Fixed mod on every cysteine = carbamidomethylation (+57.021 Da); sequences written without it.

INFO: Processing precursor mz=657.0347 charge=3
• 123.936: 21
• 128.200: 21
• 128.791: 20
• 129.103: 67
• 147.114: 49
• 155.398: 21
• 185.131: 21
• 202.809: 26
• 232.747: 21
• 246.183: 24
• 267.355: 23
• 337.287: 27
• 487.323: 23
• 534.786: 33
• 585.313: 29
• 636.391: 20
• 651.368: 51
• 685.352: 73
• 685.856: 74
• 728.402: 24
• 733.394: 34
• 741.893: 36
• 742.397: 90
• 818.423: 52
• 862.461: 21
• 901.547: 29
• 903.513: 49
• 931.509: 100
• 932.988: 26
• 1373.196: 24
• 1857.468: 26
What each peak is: 147.11 (y1+ +K), 246.18 (y2+ +V), 487.32 (y4+ +LQ), 901.55 (y8+), 818.42 (b7+), 931.51 (b8+ +L), 534.79 (b9++ +H), 585.31 (b10++ +T), 685.35 (b12++ +AE), 741.89 (b13++ +L), 862.46 (b15++ +LQ), 129.10 (y1-H2O+), 903.51 (a8+), 651.37 (precursor-NH3+++), 685.86 (b12++ isotope)
Proposed sequence: RQELSGFLHTAELLQVK
Assignment confidence: confident, 99%
Elemental formula: C88H145N25O26 | Calculated mass: 1968.0793 Da | Share of listed intensity explained: 62% | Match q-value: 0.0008 | Source protein: Longitudinals lacking protein-like (LOC113503872, A0A7E5WN91) | Taxon: Trichoplusia ni | Precursor neutral mass: 1968.082 Da

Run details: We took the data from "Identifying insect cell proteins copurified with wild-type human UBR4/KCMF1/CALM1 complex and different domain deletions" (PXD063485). The sample comes from Trichoplusia ni. Recorded for this sample: strain: High Five cells; material: purified recombinant human UBR4/KCMF1/CALM1 complex with copurified insect proteins; extract: HisTrap affinity and size-exclusion purification. Proteolysis was carried out with trypsin. Spectra were acquired by HCD fragmentation; the instrument was Orbitrap Exploris 480.